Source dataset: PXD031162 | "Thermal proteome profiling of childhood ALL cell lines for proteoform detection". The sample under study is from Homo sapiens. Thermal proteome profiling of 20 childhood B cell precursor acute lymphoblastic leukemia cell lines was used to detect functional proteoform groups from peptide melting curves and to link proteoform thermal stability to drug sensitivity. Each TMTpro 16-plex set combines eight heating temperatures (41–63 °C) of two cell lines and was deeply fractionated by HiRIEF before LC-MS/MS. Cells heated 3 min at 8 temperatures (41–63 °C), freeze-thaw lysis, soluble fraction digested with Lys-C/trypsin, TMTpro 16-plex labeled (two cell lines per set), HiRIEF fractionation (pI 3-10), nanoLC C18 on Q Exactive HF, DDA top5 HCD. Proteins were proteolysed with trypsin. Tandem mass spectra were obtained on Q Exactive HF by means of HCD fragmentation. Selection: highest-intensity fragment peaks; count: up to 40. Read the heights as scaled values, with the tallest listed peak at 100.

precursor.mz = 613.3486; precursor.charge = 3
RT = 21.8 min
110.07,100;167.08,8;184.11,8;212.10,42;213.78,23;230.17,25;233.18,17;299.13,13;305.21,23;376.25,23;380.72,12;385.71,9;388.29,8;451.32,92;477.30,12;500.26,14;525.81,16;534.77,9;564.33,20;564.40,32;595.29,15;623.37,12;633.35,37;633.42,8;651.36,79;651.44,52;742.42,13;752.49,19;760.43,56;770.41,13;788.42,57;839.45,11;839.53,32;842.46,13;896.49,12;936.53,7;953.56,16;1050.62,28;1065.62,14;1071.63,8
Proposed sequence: (tmtpro)-ATSSHPNSTSLK(tmtpro)
Chance of being right: 99%
Modifications: a TMTpro tag on the N-terminus and a TMTpro tag on K12
Chemical formula: C66[13C]14H134N18[15N]4O26
Share of listed intensity explained: 78%
Residues whose order the peaks leave open: none
Peak annotations:
110.07  immonium H
184.11  int. PN-CO
212.10  int. PN
299.13  int. PNS
305.21  intact tag
376.25  b1
385.71  b5-H2O^2
451.32  y1
477.30  b2
500.26  b7^2
525.81  y7^2
534.77  b8-H2O^2
564.33  b3
564.40  y2
623.37  a4
633.35  b4-H2O
651.36  b4
651.44  y3
752.49  y4
760.43  a5
770.41  b5-H2O
788.42  b5
936.53  y6-NH3
953.56  y6
1050.62  y7